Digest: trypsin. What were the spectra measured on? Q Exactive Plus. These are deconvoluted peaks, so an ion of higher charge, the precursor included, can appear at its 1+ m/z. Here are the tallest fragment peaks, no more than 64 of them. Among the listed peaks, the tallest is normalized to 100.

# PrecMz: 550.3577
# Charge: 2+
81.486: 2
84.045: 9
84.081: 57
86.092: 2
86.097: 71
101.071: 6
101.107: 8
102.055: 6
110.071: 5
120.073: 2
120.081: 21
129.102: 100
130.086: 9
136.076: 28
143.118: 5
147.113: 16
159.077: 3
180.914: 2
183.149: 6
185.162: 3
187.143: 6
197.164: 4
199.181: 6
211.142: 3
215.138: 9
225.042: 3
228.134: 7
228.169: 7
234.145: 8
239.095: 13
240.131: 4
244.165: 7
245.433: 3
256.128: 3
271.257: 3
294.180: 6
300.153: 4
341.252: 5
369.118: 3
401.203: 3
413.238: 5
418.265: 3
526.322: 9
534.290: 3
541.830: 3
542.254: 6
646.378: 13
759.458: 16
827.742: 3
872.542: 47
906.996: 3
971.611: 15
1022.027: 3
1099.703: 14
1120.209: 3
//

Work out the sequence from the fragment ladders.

Precursor (2+) at m/z 550.3577: neutral mass 1098.701 Da.

y ladder (C-terminus first), start = water + proton (19.018):
y1 147.113: +128.095 = K
y2 234.145: +87.032 = S
y4 418.265: +184.120 = possibly A + L/I (order not shown)
y6 646.378: +228.113 = possibly D + L/I, or E + V, or M + P (order not shown)
y7 759.458: +113.080 = L/I
y8 872.542: +113.084 = L/I
y9 971.611: +99.069 = V
Remaining mass between the last y ion and MH+: 128.10 = K

b series, N-terminal residue first, counted from a proton (1.007):
b2 228.169: +227.162 = possibly K + V (order not shown)
b3 341.252: +113.083 = L/I

Result: KVLL[228.113][184.120]SK, incomplete where a mass is shown. L is written for L/I.

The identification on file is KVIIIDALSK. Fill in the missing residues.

228.113 Da is ID, whose residues add up to 228.111.
184.120 Da is AL, whose residues add up to 184.121.
Total: 1098.701 Da calculated, 1098.701 Da from the precursor.

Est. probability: 0.99
Annotated peaks: immonium K-NH3 = 84.08, immonium L/I = 86.10, a1 = 101.11, y1-H2O = 129.10, y1-NH3 = 130.09, y1 = 147.11, b2-NH3 = 211.14, b2 = 228.17, y2 = 234.15, IDA internal = 300.15, b3 = 341.25, IIDA internal = 413.24, y4 = 418.27, y6 = 646.38, y7 = 759.46, y8 = 872.54, y9 = 971.61, precursor = 1099.70